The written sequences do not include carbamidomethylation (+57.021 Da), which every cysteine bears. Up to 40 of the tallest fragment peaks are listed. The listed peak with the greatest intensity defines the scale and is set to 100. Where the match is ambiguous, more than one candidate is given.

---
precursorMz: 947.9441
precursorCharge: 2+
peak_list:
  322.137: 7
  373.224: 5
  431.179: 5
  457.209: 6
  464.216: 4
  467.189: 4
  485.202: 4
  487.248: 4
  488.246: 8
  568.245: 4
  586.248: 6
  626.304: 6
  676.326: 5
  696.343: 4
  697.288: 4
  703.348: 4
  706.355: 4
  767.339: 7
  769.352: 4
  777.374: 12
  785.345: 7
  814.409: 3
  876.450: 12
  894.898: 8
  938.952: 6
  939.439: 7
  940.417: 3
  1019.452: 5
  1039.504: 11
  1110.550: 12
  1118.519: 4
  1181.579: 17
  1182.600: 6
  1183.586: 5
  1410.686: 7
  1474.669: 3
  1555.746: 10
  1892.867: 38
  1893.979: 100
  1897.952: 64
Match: SYAYTQAAYVTTSDPTR
Chance of being right: 0.99
Elemental formula: C83H123N21O30; Precursor mass error: -0.4 ppm; Matched intensity: 39%; Backbone bonds with an ion: 11 of 16; Measured neutral mass: 1893.874 Da; Stretches of unproven order: S1-A3, T12-S13, P15-R17
What each peak is: b3 322.137, y3 373.224, a4 457.209, int. AYTQ 464.216, b4-H2O 467.189, b4 485.202, y4 488.246, b5-H2O 568.245, b5 586.248, y6 676.326, b6-NH3 697.288, b7-H2O 767.339, y7 777.374, b7 785.345, y8 876.450, parent-NH3++ 939.439, b9 1019.452, y9 1039.504, y10 1110.550, b10 1118.519, y11 1181.579, y13 1410.686, y14-H2O 1555.746

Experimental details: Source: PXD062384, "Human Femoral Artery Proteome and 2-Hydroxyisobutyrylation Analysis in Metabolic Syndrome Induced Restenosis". Species of origin: Homo sapiens. The digest was prepared with trypsin. Acquisition was done on timsTOF Pro. Note that fragments of known charge are reported as if singly charged.